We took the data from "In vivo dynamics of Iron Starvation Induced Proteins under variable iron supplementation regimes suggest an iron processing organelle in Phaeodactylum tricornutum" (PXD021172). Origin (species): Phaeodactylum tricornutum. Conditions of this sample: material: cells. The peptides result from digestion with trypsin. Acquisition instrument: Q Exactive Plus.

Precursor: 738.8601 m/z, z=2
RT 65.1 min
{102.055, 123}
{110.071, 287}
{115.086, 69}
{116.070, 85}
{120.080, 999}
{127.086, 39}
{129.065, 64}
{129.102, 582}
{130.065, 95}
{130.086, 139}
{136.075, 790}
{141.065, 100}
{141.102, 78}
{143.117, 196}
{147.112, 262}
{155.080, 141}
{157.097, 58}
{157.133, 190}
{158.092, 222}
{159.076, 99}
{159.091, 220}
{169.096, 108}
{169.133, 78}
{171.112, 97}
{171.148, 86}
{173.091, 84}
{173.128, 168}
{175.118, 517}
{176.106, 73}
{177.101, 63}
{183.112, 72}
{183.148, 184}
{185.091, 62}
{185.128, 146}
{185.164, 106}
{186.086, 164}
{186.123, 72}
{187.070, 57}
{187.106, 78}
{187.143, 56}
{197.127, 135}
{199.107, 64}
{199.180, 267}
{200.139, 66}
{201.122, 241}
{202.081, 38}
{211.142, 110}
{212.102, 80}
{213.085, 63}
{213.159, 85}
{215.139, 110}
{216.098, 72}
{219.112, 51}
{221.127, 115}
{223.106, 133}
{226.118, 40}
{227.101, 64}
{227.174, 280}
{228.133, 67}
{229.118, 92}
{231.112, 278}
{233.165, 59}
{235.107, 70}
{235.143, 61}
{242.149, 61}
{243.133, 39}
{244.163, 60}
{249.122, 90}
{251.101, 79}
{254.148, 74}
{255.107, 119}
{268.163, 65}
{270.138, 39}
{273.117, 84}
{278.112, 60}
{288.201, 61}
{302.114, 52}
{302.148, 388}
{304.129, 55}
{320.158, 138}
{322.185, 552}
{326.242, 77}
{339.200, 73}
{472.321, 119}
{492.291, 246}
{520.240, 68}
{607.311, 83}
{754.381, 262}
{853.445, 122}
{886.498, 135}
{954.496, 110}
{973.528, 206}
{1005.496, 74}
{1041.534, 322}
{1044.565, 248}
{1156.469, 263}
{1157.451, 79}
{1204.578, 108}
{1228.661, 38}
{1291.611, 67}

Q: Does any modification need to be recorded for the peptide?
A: None to report.

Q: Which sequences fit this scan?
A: GGASYSTVFDAFVR
P(correct): 99%

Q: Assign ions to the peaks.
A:
imm(F): 120.080
imm(Y): 136.075
a3: 158.092
y1: 175.118
b3: 186.086
internal-GAS: 216.098
b4-H2O: 255.107
b4: 273.117
y4: 492.291
y5: 607.311
y6: 754.381
y7: 853.445
y8: 954.496
y9: 1041.534
y10: 1204.578
y11: 1291.611